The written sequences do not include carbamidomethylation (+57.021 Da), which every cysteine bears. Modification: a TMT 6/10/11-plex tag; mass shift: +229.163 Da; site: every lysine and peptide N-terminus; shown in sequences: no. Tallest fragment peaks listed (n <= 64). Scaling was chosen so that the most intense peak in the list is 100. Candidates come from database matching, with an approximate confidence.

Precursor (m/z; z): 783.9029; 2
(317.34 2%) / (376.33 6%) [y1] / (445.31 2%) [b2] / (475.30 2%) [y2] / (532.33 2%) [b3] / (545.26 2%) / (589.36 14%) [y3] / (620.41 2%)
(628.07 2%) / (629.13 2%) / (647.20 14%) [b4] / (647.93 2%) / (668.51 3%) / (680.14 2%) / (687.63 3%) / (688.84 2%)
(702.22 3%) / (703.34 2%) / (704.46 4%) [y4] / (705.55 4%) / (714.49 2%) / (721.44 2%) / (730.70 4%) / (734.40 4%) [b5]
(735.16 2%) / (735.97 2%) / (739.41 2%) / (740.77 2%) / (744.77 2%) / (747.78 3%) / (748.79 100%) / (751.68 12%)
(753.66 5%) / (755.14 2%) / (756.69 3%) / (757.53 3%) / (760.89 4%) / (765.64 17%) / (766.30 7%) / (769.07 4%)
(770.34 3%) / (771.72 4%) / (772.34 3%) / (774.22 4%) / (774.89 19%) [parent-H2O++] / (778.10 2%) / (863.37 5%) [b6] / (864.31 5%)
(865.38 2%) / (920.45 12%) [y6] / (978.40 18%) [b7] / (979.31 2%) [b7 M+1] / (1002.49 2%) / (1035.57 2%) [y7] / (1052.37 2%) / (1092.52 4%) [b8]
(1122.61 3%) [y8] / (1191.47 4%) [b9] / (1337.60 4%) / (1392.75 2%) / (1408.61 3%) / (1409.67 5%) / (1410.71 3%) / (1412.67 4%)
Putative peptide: SQSDSEDNVK
Conf.: 99%
Mods: only the fixed ones | Chemical formula: C58[13C]8H109N15[15N]2O26 | Intensity explained: 31% | Taxon: Rattus norvegicus | Residues the ladder does not order: S1-Q2

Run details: This sample is of Rattus norvegicus origin. Conditions of this sample: strain: Han Wistar (RjHan:WI); time: 12 weeks on diet; diet: CDAA and CSAA animals mixed in one TMT plex. Protein digestion was performed with trypsin. Acquisition details: instrument Orbitrap Fusion Lumos, fragmentation CID. Fragments were measured at unit resolution, so match them within 0.5 m/z.